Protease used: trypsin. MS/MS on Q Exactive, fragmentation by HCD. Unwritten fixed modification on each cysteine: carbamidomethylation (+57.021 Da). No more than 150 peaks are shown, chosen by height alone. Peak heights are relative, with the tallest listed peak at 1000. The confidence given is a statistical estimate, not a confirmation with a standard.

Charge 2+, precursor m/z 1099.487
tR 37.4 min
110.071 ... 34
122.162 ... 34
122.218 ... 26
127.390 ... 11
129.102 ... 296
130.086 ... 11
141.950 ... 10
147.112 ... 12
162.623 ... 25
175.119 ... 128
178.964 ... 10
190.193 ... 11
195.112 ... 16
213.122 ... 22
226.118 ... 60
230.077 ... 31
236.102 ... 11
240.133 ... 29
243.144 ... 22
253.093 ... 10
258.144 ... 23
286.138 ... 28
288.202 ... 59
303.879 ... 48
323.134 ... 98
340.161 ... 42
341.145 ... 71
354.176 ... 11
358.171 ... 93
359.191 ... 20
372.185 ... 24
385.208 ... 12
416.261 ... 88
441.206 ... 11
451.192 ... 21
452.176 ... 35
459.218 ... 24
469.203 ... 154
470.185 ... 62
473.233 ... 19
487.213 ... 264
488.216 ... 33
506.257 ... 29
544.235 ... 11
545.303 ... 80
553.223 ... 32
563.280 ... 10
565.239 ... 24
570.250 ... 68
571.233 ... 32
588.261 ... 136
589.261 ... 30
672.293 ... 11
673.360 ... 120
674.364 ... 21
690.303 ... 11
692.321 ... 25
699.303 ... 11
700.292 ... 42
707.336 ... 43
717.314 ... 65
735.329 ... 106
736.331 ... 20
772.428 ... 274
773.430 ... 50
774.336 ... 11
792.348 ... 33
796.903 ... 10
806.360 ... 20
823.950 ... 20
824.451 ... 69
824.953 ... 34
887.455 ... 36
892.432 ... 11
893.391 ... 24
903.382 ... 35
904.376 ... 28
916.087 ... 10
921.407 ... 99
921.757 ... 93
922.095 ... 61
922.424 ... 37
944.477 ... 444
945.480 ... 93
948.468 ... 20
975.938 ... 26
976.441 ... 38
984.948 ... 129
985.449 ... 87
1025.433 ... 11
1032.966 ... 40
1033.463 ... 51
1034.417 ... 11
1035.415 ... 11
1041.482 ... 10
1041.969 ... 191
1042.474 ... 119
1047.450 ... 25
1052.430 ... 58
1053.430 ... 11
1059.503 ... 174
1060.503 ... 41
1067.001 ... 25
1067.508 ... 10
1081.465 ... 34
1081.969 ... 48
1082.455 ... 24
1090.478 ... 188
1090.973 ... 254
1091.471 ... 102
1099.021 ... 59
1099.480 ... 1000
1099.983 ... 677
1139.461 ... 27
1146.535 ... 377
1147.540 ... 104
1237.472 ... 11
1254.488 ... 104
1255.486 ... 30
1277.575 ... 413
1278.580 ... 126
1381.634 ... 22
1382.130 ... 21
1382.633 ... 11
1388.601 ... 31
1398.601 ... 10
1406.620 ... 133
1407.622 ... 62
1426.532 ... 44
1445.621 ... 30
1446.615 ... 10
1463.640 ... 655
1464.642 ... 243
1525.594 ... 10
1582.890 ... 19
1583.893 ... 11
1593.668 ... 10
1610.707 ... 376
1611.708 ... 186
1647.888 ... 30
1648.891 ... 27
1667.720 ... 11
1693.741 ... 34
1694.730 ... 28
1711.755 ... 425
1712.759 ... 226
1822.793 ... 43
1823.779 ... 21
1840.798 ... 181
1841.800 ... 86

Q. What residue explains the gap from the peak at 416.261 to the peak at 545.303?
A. Peak-to-peak difference 129.042; matches glutamate (E), residue mass 129.043.

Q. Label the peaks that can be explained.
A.
175.119,y1 +R
288.202,y2 +L
416.261,y3 +Q
545.303,y4 +E
673.360,y5 +Q
772.428,y6 +V
887.455,y7 +D
944.477,y8 +G
1059.503,y9 +D
1146.535,y10 +S
1277.575,y11 +M
1406.620,y12 +E
1463.640,y13 +G
1610.707,y14 +F
1711.755,y15 +T
1840.798,y16 +E
984.948,y17(2+) +K
1041.969,y18(2+) +N
230.077,b2 +DN
358.171,b3 +K
487.213,b4 +E
588.261,b5 +T
735.329,b6 +F
792.348,b7 +G
1052.430,b9 +EM
1139.461,b10 +S
1254.488,b11 +D
1426.532,b13 +GD
1525.594,b14 +V
1388.601,y12-H2O
1445.621,y13-H2O
1593.668,y14-NH3
1693.741,y15-H2O
1822.793,y16-H2O
975.938,y17-H2O(2+)
976.441,y17-NH3(2+)
1032.966,y18-H2O(2+)
340.161,b3-H2O
341.145,b3-NH3
469.203,b4-H2O
470.185,b4-NH3
570.250,b5-H2O
571.233,b5-NH3
717.314,b6-H2O
774.336,b7-H2O
903.382,b8-H2O
1034.417,b9-H2O
1035.415,b9-NH3
1237.472,b11-NH3
459.218,a4
707.336,a6
1090.478,precursor-H2O(2+)
1099.480,precursor(2+)
240.133,int(KE-H2O)
243.144,int(NK)
258.144,int(KE)
354.176,int(NKE-H2O)
359.191,int(KET)
372.185,int(NKE)
473.233,int(NKET)
506.257,int(KETF)
488.216,b4 iso1
589.261,b5 iso1
674.364,y5 iso1
736.331,b6 iso1
773.430,y6 iso1
945.480,y8 iso1
985.449,y17(2+) iso1
1033.463,y18-H2O(2+) iso1
1042.474,y18(2+) iso1
1053.430,b9 iso1
1060.503,y9 iso1
1090.973,precursor-H2O(2+) iso1
1091.471,precursor-H2O(2+) iso2
1099.983,precursor(2+) iso1
1147.540,y10 iso1
1255.486,b11 iso1
1278.580,y11 iso1
1407.622,y12 iso1
1446.615,y13-H2O iso1
1464.642,y13 iso1
1611.708,y14 iso1
1712.759,y15 iso1
1841.800,y16 iso1

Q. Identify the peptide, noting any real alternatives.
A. DNKETFGEMSDGDVQEQLR [99%]

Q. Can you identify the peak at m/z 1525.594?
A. What appears at m/z 1525.594 is b14, namely the first 14 residues (DNKETFGEMSDGDV), charge 1+.

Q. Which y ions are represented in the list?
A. y1, y2, y3, y4, y5, y6, y7, y8, y9, y10, y11, y12, y13, y14, y15, y16, y17 and y18.